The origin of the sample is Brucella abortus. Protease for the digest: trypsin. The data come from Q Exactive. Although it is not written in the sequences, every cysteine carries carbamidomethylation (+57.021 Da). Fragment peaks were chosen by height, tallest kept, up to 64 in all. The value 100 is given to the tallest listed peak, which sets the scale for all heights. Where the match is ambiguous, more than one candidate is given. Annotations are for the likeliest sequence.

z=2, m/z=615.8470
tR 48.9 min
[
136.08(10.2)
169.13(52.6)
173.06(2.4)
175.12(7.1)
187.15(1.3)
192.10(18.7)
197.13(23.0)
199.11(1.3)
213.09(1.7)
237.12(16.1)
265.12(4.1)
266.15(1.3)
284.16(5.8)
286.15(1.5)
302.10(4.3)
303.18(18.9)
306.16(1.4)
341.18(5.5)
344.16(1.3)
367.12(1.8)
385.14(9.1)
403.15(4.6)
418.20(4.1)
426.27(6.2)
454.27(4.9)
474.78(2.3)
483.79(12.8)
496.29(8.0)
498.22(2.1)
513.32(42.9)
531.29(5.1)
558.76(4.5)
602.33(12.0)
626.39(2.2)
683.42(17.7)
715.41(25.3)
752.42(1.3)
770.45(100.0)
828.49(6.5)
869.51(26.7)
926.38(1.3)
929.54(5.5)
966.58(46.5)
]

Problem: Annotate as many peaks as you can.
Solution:
Y immonium	136.08
internal PV-CO	169.13
y1	175.12
internal PV	197.13
internal TP	199.11
a2	237.12
b2	265.12
internal PVS-H2O	266.15
internal PVS	284.16
internal PVSG	341.18
b3-H2O	344.16
internal PVSGI	454.27
y9-H2O(2+)	474.78
y9(2+)	483.79
y4-NH3	496.29
y4	513.32
y5	626.39
y6	683.42
y7	770.45
y9	966.58

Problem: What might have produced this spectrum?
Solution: YTPVSGIPQLR
Confidence: 98%
Likely interfering peptide: DGETILALDQR/2 at m/z 615.82, with b2 173.06, b3 302.10, y2 303.18, b4 403.15, y3 418.20, y4 531.29, y5 602.33, y6 715.41, y7 828.49, y8 929.54